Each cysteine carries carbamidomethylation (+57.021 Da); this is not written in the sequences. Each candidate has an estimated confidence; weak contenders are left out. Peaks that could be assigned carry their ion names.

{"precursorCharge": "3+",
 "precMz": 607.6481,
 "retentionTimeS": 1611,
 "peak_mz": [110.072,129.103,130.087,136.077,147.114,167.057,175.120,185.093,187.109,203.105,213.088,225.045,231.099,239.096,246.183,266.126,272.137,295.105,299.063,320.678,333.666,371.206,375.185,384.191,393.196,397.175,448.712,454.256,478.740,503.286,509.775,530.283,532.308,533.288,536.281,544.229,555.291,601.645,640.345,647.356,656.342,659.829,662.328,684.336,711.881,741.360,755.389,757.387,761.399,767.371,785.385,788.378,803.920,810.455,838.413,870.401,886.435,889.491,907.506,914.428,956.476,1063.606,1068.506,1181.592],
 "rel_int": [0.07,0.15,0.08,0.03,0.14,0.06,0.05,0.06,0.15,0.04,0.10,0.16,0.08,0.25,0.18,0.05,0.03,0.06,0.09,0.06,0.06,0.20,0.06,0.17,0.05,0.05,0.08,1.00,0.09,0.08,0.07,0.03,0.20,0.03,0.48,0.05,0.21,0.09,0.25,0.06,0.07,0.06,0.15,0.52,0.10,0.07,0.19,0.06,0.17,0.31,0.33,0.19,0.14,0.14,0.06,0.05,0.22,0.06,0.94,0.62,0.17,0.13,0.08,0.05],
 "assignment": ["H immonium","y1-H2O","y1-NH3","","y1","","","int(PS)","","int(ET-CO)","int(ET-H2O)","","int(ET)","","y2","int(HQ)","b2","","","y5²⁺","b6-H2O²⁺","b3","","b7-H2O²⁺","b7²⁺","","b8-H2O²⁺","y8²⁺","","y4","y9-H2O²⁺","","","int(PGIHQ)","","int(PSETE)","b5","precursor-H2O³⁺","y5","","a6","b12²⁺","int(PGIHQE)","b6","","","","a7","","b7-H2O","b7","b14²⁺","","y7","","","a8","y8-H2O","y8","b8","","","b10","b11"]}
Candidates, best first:
1. RDVPSETEPGIHQEVK: confident
Modifications: none
Chemical formula: C77H125N23O28
Matched intensity: 71%
Backbone bonds with an ion: 12 of 15
Species: Homo sapiens
Residues the ladder does not order: R1-D2, P4-S5, Q13-E14

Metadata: The biological source of the sample is Homo sapiens. Proteolysis was carried out with trypsin. Note that fragmentation was by HCD.